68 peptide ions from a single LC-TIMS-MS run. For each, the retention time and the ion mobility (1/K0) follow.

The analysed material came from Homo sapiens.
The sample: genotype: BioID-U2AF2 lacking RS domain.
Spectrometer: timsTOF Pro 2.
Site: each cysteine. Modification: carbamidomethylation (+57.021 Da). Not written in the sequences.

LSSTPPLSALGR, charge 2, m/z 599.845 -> 1/K0 0.952, RT 59.5 min
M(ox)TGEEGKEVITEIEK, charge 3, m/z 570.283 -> 1/K0 0.878, RT 49.9 min
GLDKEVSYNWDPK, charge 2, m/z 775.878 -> 1/K0 1.095, RT 55.1 min
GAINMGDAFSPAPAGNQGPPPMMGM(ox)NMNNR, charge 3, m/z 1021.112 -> 1/K0 1.015, RT 78.7 min
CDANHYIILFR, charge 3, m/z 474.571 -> 1/K0 0.828, RT 67.5 min
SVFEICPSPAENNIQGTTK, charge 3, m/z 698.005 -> 1/K0 0.888, RT 66.1 min
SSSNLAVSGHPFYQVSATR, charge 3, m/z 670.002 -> 1/K0 0.907, RT 56.4 min
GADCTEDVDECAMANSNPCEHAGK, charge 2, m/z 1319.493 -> 1/K0 1.307, RT 44.4 min
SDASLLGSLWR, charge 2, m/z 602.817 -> 1/K0 0.898, RT 82.5 min
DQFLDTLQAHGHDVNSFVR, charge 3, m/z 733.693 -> 1/K0 0.964, RT 71.3 min
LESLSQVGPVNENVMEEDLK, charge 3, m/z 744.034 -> 1/K0 0.911, RT 77.5 min
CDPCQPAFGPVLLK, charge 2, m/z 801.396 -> 1/K0 1.056, RT 73.6 min
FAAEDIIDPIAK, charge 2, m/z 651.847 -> 1/K0 0.960, RT 77.0 min
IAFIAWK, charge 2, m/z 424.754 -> 1/K0 0.765, RT 70.9 min
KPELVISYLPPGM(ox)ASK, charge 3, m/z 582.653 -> 1/K0 0.824, RT 63.6 min
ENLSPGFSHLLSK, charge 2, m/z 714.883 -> 1/K0 1.006, RT 82.1 min
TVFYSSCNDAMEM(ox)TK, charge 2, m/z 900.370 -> 1/K0 1.099, RT 51.5 min
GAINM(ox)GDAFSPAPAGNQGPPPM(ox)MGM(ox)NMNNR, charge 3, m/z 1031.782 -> 1/K0 1.016, RT 60.1 min
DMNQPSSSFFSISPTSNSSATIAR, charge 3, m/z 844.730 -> 1/K0 1.017, RT 79.7 min
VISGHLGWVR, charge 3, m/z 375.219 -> 1/K0 0.786, RT 49.9 min
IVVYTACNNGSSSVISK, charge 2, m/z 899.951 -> 1/K0 1.146, RT 54.5 min
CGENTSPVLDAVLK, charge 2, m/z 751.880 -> 1/K0 1.013, RT 70.0 min
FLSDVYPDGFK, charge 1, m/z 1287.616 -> 1/K0 1.422, RT 70.7 min
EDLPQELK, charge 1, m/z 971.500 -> 1/K0 1.078, RT 51.3 min
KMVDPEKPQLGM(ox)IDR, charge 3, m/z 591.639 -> 1/K0 0.905, RT 44.7 min
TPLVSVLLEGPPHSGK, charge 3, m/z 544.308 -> 1/K0 0.876, RT 73.1 min
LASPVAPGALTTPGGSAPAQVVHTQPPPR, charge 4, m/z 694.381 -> 1/K0 1.008, RT 65.9 min
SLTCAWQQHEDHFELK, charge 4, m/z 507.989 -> 1/K0 0.829, RT 57.3 min
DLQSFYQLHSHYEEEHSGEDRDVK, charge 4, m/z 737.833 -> 1/K0 0.972, RT 52.2 min
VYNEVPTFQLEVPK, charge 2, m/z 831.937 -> 1/K0 1.079, RT 78.9 min
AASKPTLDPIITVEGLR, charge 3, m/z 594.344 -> 1/K0 0.943, RT 74.5 min
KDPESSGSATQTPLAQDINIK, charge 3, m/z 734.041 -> 1/K0 0.908, RT 57.4 min
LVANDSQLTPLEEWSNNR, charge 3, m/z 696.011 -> 1/K0 0.946, RT 75.3 min
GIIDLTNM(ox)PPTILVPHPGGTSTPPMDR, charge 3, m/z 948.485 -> 1/K0 1.012, RT 85.1 min
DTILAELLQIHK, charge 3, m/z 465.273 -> 1/K0 0.787, RT 90.9 min
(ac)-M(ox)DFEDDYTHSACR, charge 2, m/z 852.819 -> 1/K0 1.081, RT 53.3 min
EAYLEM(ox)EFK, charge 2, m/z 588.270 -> 1/K0 0.949, RT 56.3 min
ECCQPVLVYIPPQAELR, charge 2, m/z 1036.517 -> 1/K0 1.181, RT 81.4 min
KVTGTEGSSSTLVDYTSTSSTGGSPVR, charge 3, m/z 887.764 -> 1/K0 1.125, RT 53.1 min
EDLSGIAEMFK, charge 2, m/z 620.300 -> 1/K0 0.944, RT 83.3 min
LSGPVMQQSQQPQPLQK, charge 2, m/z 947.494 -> 1/K0 1.149, RT 51.8 min
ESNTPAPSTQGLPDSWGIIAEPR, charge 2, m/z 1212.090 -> 1/K0 1.306, RT 81.9 min
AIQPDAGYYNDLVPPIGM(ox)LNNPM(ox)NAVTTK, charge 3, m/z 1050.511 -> 1/K0 1.061, RT 87.4 min
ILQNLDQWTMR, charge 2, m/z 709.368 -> 1/K0 1.003, RT 72.7 min
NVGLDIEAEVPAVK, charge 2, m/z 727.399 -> 1/K0 1.027, RT 75.0 min
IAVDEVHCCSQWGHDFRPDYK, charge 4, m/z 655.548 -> 1/K0 0.916, RT 56.8 min
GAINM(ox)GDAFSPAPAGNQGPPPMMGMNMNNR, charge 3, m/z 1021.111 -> 1/K0 1.059, RT 75.6 min
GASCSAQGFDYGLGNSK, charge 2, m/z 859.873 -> 1/K0 1.091, RT 53.2 min
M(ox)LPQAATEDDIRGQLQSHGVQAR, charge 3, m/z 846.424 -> 1/K0 1.101, RT 57.4 min
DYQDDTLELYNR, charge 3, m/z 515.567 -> 1/K0 0.814, RT 62.5 min
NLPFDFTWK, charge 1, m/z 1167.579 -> 1/K0 1.413, RT 86.9 min
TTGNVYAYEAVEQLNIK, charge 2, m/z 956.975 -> 1/K0 1.170, RT 76.9 min
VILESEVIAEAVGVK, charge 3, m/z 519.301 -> 1/K0 0.842, RT 85.2 min
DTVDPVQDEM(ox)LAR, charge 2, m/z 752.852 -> 1/K0 1.032, RT 55.1 min
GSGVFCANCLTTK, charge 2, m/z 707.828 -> 1/K0 1.018, RT 54.3 min
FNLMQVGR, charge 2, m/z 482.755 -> 1/K0 0.834, RT 61.3 min
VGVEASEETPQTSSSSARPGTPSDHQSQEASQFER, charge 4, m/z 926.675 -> 1/K0 0.998, RT 44.6 min
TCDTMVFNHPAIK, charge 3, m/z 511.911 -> 1/K0 0.831, RT 51.6 min
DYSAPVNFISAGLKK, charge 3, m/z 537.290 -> 1/K0 0.869, RT 72.9 min
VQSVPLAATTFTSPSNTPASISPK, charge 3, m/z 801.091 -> 1/K0 0.952, RT 74.8 min
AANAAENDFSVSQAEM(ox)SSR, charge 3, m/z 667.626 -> 1/K0 0.975, RT 48.5 min
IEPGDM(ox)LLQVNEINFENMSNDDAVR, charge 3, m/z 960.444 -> 1/K0 1.009, RT 89.9 min
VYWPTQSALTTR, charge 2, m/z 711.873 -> 1/K0 1.002, RT 64.7 min
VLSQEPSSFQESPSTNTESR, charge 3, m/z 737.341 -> 1/K0 0.953, RT 48.8 min
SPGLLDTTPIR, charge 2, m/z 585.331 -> 1/K0 0.915, RT 61.9 min
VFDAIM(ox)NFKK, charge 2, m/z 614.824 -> 1/K0 0.967, RT 53.5 min
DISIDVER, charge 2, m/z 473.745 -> 1/K0 0.868, RT 54.7 min
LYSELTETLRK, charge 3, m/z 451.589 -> 1/K0 0.793, RT 54.4 min